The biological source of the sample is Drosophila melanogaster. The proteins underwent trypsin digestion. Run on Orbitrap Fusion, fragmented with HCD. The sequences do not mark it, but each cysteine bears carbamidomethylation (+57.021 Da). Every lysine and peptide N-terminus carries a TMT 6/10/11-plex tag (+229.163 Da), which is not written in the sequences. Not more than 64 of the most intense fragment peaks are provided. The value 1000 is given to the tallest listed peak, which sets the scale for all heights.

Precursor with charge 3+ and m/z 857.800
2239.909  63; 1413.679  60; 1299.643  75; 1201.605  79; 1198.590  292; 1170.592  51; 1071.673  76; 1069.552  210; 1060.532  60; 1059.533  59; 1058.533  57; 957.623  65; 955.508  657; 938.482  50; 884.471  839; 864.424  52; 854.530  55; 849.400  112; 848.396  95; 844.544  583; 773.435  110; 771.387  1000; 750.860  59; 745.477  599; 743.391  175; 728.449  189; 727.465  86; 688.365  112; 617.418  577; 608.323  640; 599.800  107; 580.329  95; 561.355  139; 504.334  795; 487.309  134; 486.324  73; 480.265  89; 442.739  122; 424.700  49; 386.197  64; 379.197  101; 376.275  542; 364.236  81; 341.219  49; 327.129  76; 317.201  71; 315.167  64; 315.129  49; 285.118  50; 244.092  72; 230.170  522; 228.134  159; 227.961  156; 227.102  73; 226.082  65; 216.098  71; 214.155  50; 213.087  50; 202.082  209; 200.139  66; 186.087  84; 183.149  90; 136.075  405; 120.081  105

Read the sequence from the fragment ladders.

Given a precursor m/z of 857.800 and a charge of 3+, the neutral mass equals 2570.378 Da.

y ladder (C-terminus first), start = water + proton (19.018):
y1 376.275: +357.257 = K(+229.16)
y2 504.334: +128.059 = Q
y3 617.418: +113.084 = L/I
y4 745.477: +128.059 = Q
y5 844.544: +99.067 = V
y6 957.623: +113.079 = L/I
y7 1071.673: +114.050 = N
Delta mass, final y ion to intact peptide (MH+): 1499.71 = residues not identified by this step

b series from the N-terminal end, starting value H+ (1.007):
b1 317.201: +316.194 = S with the terminal +229.16
b2 480.265: +163.064 = Y
b3 608.323: +128.058 = Q
b4 771.387: +163.064 = Y
b5 884.471: +113.084 = L/I
b6 955.508: +71.037 = A
b7 1069.552: +114.044 = N
b8 1198.590: +129.038 = E
b9 1299.643: +101.053 = T
b10 1413.679: +114.036 = N

Given the precursor mass, the b ion at 1413.679 and the y ion at 1071.673 break bonds that are 87.04 apart: S

The peptide assignment is SYQYIANETNSNIVQLQK, for which the calculated mass is 2570.375 Da. The masses do not tell L from I, so that choice is not read from the ladders.

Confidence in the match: 0.99
Labelled peaks: 136.075: Imm-Y, 186.087: int. AN, 200.139: int. NI-CO, 202.082: int. NS, 216.098: int. TN, 226.082: int. NE-H2O, 228.134: int. NI, 230.170: whole tag, 244.092: int. NE, 315.129: int. ANE, 315.167: int. SNI, 317.201: b1, 341.219: int. IVQ, 376.275: y1, 480.265: b2, 486.324: y2-H2O, 487.309: y2-NH3, 504.334: y2, 580.329: a3, 608.323: b3, 617.418: y3, 727.465: y4-H2O, 728.449: y4-NH3, 743.391: a4, 745.477: y4, 771.387: b4, 844.544: y5, 884.471: b5, 938.482: b6-NH3, 955.508: b6, 957.623: y6, 1069.552: b7, 1071.673: y7, 1170.592: a8, 1198.590: b8, 1299.643: b9, 1413.679: b10